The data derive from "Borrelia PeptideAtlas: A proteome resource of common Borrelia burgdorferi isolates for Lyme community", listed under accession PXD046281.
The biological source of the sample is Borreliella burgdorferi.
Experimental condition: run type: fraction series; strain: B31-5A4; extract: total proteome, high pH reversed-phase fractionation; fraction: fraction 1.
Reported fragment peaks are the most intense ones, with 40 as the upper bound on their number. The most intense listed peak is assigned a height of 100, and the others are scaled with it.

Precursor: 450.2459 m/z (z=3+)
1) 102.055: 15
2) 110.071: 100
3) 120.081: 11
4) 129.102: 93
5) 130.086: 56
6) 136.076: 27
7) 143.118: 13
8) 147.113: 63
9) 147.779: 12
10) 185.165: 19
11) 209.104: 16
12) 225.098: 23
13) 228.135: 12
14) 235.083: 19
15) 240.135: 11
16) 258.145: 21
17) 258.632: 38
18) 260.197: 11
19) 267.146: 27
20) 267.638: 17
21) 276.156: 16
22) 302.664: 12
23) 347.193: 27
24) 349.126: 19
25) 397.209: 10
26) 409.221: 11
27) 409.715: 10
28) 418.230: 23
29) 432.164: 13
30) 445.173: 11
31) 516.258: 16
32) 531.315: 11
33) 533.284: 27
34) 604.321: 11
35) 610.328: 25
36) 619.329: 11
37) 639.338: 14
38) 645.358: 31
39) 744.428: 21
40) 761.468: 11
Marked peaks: no ion series assigned
Proposed peptides: no reliable match